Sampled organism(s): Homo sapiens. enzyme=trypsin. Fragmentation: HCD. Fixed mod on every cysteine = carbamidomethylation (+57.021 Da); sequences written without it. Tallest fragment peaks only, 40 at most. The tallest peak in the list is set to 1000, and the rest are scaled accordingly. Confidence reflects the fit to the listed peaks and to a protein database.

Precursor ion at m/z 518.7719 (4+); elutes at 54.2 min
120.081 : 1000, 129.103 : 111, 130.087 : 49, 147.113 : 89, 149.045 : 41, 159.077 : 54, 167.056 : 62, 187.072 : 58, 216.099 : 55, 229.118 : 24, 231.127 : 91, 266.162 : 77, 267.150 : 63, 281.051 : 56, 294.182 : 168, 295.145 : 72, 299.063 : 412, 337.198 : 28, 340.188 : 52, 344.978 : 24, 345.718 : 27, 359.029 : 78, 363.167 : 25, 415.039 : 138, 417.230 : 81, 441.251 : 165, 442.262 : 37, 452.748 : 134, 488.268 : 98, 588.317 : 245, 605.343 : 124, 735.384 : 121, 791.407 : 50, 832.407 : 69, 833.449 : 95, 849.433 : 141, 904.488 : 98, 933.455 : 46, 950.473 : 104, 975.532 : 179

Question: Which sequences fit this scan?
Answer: KHPELIDAAFTNFFFFK
How sure: 99%

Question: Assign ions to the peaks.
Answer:
  120.081 immonium F
  129.103 y1-H2O
  130.087 y1-NH3
  147.113 y1
  159.077 DA-CO internal
  187.072 DA internal
  216.099 TN internal
  229.118 ID internal
  266.162 b2
  267.150 FF-CO internal
  294.182 y2
  295.145 FF internal
  340.188 PEL internal
  363.167 FTN internal
  417.230 b7++
  441.251 y3
  452.748 b8++
  488.268 b9++
  588.317 y4
  605.343 b5
  735.384 y5
  832.407 y6-NH3
  833.449 b7
  849.433 y6
  904.488 b8
  933.455 y7-NH3
  950.473 y7
  975.532 b9

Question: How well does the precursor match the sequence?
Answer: The m/z calculates to 518.7715, so the error is +0.8 ppm.

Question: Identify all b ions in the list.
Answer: b2, b5, b7, b8 and b9.

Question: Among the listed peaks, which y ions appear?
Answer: y1, y2, y3, y4, y5, y6 and y7.

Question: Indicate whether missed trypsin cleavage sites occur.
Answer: The sequence shows 1: after K1.